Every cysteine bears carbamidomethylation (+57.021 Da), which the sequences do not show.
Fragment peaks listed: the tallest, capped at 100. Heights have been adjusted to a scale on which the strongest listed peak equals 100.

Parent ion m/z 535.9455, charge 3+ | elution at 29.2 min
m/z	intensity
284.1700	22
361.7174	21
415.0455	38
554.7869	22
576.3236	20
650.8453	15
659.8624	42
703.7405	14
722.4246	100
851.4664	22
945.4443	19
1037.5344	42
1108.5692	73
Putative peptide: SAEPLAGEEPEVLHK
Est. probability: 90%
Not ruled out: nothing close
Molecular formula: C70H112N18O25
Calculated mass: 1604.8046 Da
Intensity explained: 80%
Backbone bonds with an ion: 6 of 14
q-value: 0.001
Cleavage: one end was not made by the enzyme
Fragment annotation:
- y6, 722.42
- y10, 1108.57
- y9, 1037.53
- y12(2+), 659.86
- y7, 851.47
- y10(2+), 554.79
- y2, 284.17
- y6(2+), 361.72
- y12-H2O(2+), 650.85

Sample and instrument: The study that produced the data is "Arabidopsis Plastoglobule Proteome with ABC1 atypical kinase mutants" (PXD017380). Organism: Arabidopsis thaliana. Experimental condition: strain: Col-0; time: 2.5 weeks growth; medium: soil, 16 hour photoperiod. The proteins were cleaved with trypsin. The instrument was Q Exactive.